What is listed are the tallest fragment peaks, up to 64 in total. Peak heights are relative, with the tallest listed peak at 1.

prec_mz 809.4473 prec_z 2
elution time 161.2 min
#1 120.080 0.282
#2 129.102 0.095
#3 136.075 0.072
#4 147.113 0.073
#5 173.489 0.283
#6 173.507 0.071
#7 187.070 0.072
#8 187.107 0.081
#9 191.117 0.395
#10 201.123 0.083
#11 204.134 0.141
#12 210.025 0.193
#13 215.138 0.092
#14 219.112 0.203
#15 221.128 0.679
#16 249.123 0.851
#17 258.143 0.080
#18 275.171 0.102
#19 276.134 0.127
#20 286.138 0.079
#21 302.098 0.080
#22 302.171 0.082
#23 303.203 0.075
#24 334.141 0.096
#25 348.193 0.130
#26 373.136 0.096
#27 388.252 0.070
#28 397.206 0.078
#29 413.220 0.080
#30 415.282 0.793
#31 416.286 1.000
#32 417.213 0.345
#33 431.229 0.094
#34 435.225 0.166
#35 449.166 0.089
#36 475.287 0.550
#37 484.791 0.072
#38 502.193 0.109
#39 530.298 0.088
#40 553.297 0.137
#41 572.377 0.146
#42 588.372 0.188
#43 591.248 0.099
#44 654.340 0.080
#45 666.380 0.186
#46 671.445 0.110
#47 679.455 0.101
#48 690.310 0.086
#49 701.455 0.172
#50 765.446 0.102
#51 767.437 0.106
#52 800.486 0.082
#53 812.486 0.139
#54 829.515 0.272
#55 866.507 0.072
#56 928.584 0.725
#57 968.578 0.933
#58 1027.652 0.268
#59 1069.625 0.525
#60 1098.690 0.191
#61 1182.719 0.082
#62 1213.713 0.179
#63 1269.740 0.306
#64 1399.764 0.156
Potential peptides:
1. AFGEN[Deamidated]AVVQLISLQK, confident
Formula: C73H120N18O23
Calculated monoisotopic mass: 1616.8774 Da
Precursor error: +1.7 ppm
Intensity explained: 35%
Bonds covered: 13 of 14
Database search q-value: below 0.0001
From protein: von Willebrand factor A domain-containing protein 5A (Vwa5a, Q99KC8)
Precursor neutral mass: 1616.880 Da
Fragment annotation:
#1 120.080 0.282 "imm F"
#2 129.102 0.095 "y1-H2O"
#3 136.075 0.072 "none"
#4 147.113 0.073 "y1"
#5 173.489 0.283 "none"
#6 173.507 0.071 "none"
#7 187.070 0.072 "none"
#8 187.107 0.081 "none"
#9 191.117 0.395 "a2"
#10 201.123 0.083 "none"
#11 204.134 0.141 "none"
#12 210.025 0.193 "none"
#13 215.138 0.092 "none"
#14 219.112 0.203 "b2"
#15 221.128 0.679 "none"
#16 249.123 0.851 "none"
#17 258.143 0.080 "y2-NH3"
#18 275.171 0.102 "y2"
#19 276.134 0.127 "b3"
#20 286.138 0.079 "internal N[Deamidated]AV"
#21 302.098 0.080 "internal GEN[Deamidated]"
#22 302.171 0.082 "none"
#23 303.203 0.075 "none"
#24 334.141 0.096 "internal FGE"
#25 348.193 0.130 "none"
#26 373.136 0.096 "internal GEN[Deamidated]A"
#27 388.252 0.070 "y3"
#28 397.206 0.078 "none"
#29 413.220 0.080 "none"
#30 415.282 0.793 "none"
#31 416.286 1.000 "none"
#32 417.213 0.345 "none"
#33 431.229 0.094 "none"
#34 435.225 0.166 "none"
#35 449.166 0.089 "internal FGEN[Deamidated]"
#36 475.287 0.550 "y4"
#37 484.791 0.072 "none"
#38 502.193 0.109 "b5-H2O"
#39 530.298 0.088 "none"
#40 553.297 0.137 "none"
#41 572.377 0.146 "none"
#42 588.372 0.188 "y5"
#43 591.248 0.099 "none"
#44 654.340 0.080 "none"
#45 666.380 0.186 "none"
#46 671.445 0.110 "none"
#47 679.455 0.101 "none"
#48 690.310 0.086 "b7"
#49 701.455 0.172 "y6"
#50 765.446 0.102 "none"
#51 767.437 0.106 "none"
#52 800.486 0.082 "none"
#53 812.486 0.139 "y7-NH3"
#54 829.515 0.272 "y7"
#55 866.507 0.072 "none"
#56 928.584 0.725 "y8"
#57 968.578 0.933 "none"
#58 1027.652 0.268 "y9"
#59 1069.625 0.525 "none"
#60 1098.690 0.191 "y10"
#61 1182.719 0.082 "none"
#62 1213.713 0.179 "y11"
#63 1269.740 0.306 "none"
#64 1399.764 0.156 "none"

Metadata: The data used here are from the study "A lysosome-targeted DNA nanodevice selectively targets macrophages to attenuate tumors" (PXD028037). Sample species: Mus musculus. The sample was digested using trypsin. The spectra come from Orbitrap Fusion Lumos, and fragmentation was by HCD.